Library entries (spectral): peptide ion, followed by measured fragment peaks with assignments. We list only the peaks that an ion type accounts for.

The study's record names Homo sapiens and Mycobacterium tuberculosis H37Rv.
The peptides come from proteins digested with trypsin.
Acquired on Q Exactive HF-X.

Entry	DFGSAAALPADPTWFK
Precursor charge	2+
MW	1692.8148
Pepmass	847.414
'120.08' '37.3' "F immonium"
'129.10' '29.1' "y1-18"
'147.11' '18.2' "y1"
'159.08' '9.9' "int. SA"
'159.09' '14.5' "W immonium"
'214.12' '11.4' "int. AAA"
'230.11' '8.4' "int. SAA"
'235.11' '32.2' "a2"
'263.10' '15.3' "b2"
'284.12' '12.1' "int. PAD"
'294.18' '13.5' "y2"
'320.12' '9.8' "b3"
'385.19' '11.8' "int. PTW"
'389.14' '10.7' "b4-18"
'460.18' '11.4' "b5-18"
'480.26' '8.3' "y3"
'549.23' '11.8' "b6"
'602.26' '15.8' "b7-18"
'620.27' '12.3' "b7"
'668.30' '16.4' "int. PADPTW"
'678.36' '92.6' "y5"
'961.48' '100.0' "y8"
'1074.56' '26.6' "y9"
'1145.60' '25.3' "y10"
'1216.63' '17.1' "y11"
Confidence: 99%

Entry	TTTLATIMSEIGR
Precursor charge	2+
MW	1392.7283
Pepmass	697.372
'102.06' '12.7' "E immonium"
'175.11' '20.2' "a2"
'175.12' '24.5' "y1"
'185.09' '38.3' "b2-18"
'187.14' '41.5' "int. TL-28"
'203.10' '18.1' "b2"
'215.14' '22.6' "int. TL"
'232.14' '11.7' "y2"
'268.17' '10.4' "int. TLA-18"
'286.14' '73.3' "b3-18"
'286.18' '17.9' "int. TLA"
'304.15' '15.0' "b3"
'345.23' '14.4' "y3"
'399.23' '10.9' "b4-18"
'561.30' '30.9' "y5"
'692.34' '76.7' "y6"
'805.42' '44.3' "y7"
'906.47' '95.2' "y8"
'959.49' '16.3' "y9-18"
'977.51' '100.0' "y9"
'1090.59' '39.4' "y10"
'1191.64' '42.2' "y11"
Confidence: 99%